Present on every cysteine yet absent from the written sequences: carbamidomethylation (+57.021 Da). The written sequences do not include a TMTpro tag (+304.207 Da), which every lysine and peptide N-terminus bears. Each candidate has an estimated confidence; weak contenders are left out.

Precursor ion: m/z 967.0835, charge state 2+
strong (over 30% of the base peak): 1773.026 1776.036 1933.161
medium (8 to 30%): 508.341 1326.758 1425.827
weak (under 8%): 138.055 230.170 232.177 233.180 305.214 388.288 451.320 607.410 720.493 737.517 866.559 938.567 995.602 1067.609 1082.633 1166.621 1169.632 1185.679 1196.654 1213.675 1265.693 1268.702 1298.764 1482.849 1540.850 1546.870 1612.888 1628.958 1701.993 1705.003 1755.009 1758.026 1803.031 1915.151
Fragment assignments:
- tag ion, 305.214
- y_1, 451.320
- y_2, 508.341
- y_3, 607.410
- y_4, 720.493
- b_1, 737.517
- b_2, 866.559
- y_6, 938.567
- b_3, 995.602
- y_7, 1067.609
- b_4, 1082.633
- a_5, 1185.679
- y_8, 1196.654
- b_5, 1213.675
- a_6, 1298.764
- b_6, 1326.758
- b_7, 1425.827
- b_8, 1482.849
- parent, 1933.161
Candidate: KEESMLVGK (prob. 0.99)
Mods: only the fixed ones
Formula: C67[13C]21H152N14[15N]6O24S
Theoretical neutral mass: 1932.1536 Da
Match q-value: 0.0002
Source protein: G protein-regulated inducer of neurite outgrowth 1 (Gprin1, A0A8I6AJM0)
Residues: 123-131
Measured neutral mass: 1932.152 Da
Stretches of unproven order: none

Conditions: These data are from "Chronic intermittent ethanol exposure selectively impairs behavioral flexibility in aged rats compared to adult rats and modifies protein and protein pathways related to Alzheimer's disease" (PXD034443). Sample organism: Rattus norvegicus. Conditions of this sample: material: hippocampus; time: aged (70 weeks old at start); tmt mix: ethanol gavage and water gavage rats; fraction: 8. The protease here was trypsin. For these measurements the instrument was Q Exactive HF.